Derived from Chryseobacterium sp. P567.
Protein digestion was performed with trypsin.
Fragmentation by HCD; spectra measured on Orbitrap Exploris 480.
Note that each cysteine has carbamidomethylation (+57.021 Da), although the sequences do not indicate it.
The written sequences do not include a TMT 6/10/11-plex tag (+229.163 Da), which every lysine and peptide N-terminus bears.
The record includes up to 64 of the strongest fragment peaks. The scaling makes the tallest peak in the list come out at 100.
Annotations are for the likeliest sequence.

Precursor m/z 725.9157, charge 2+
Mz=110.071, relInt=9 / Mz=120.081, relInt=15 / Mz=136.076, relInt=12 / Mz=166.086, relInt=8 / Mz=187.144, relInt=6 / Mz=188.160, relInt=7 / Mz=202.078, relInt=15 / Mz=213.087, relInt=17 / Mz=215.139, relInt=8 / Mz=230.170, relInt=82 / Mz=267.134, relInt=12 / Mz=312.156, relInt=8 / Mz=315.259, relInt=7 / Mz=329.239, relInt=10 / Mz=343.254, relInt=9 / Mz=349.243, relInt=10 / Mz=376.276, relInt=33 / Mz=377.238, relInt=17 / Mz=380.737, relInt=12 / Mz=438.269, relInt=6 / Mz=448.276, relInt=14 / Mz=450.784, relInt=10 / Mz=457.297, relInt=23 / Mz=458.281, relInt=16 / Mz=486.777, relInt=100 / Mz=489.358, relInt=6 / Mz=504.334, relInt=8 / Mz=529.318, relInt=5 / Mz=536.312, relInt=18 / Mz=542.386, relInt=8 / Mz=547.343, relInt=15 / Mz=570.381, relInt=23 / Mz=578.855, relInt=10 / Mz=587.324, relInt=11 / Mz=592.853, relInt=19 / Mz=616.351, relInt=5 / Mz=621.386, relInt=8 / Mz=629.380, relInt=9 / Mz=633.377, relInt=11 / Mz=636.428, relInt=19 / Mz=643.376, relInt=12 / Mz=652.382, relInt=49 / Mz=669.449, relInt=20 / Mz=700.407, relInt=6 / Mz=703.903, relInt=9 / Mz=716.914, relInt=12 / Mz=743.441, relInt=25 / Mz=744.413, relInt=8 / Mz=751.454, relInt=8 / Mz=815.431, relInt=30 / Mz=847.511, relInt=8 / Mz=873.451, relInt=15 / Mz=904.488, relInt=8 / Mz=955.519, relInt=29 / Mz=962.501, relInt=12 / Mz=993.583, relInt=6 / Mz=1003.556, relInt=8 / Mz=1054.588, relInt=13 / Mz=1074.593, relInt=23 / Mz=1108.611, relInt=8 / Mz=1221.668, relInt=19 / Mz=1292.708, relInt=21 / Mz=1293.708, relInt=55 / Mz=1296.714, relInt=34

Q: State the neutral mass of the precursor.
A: Neutral mass = 2 × (m/z − 1.00728) = 1449.817 Da.

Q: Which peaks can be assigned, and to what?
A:
166.086 y1
267.134 y2
904.488 y8
1003.556 y9
1074.593 y10
377.238 b1
448.276 b2
547.343 b3
380.737 b5 2+
486.777 b7 2+
536.312 b8 2+
592.853 b9 2+
643.376 b10 2+
743.441 b5-NH3
955.519 b7-NH3
1054.588 b8-NH3
349.243 a1
716.914 p-H2O 2+
312.156 internal-PDV
120.081 immonium F
230.170 tag ion

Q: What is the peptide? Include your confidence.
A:
1. FAVGRPDVLTF, secure, 99%

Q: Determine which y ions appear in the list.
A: y1, y2, y8, y9 and y10.

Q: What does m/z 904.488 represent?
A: The peak at m/z 904.488 belongs to y8, i.e. the last 8 residues (GRPDVLTF), charge 1+.